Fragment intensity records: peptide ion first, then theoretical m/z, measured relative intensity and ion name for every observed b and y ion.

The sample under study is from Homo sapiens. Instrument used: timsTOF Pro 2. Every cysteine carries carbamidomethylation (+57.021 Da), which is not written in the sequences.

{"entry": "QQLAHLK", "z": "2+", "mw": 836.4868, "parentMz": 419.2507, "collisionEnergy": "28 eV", "mz": [260.1969, 370.2085, 397.2558, 468.2929, 581.3770, 691.3886, 709.4355], "i": [26, 36, 69, 100, 42, 40, 39], "assignment": ["y2+", "b3+", "y3+", "y4+", "y5+", "b6+", "y6+"]}

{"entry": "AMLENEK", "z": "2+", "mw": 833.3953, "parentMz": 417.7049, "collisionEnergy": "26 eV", "mz": [276.1554, 390.1983, 519.2409, 632.3250, 763.3655], "i": [19, 31, 54, 100, 6], "assignment": ["y2+", "y3+", "y4+", "y5+", "y6+"]}

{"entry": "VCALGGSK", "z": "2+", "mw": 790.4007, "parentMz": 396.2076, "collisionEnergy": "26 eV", "mz": [234.1448, 260.1064, 291.1663, 331.1435, 348.1878, 461.2718, 501.2490, 532.3090, 692.3396], "i": [27, 6, 22, 7, 93, 22, 13, 100, 68], "assignment": ["y2+", "b2+", "y3+", "b3+", "y4+", "y5+", "b5+", "y6+", "y7+"]}